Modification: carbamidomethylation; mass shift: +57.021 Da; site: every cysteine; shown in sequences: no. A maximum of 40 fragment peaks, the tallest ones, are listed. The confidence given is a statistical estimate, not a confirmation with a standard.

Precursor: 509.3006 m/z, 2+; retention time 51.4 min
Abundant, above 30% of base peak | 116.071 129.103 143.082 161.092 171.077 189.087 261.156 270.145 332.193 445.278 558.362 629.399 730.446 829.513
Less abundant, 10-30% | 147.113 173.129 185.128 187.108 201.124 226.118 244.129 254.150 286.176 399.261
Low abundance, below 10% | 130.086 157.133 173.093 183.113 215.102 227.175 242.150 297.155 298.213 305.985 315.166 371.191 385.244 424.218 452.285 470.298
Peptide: STVTALLANK, 99%
Theoretical neutral mass: 1016.5866 Da; Precursor error: +0.0 ppm; Intensity explained: 80%; Backbone bonds with an ion: 8 of 9; Source protein: Iron-sulfur cluster carrier protein (CD630_17300, Q186T9); Protein positions: 45-54; Organism: Clostridioides difficile; Precursor neutral mass: 1016.587 Da
Explained peaks:
  730.45 y7
  629.40 y6
  332.19 y3
  189.09 b2
  161.09 a2
  261.16 y2
  270.15 b3-18
  829.51 y8
  171.08 b2-18
  445.28 y4
  558.36 y5
  129.10 y1-18
  286.18 internal TAL
  173.13 internal TV-28
  201.12 internal TV
  147.11 y1
  399.26 internal TALL
  244.13 y2-17
  185.13 internal AL
  298.21 internal ALL
  183.11 internal TV-18
  173.09 internal TA
  130.09 y1-17
  385.24 internal VTAL
  315.17 y3-17
  227.18 internal LL
  157.13 internal AL-28
  371.19 b4-18

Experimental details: The material is from Clostridioides difficile 630. The sample: strain: 630; material: spores; extract: total spore proteins, urea 8 M. Proteolysis was carried out with trypsin. Tandem mass spectra were obtained on Q Exactive HF by means of HCD fragmentation.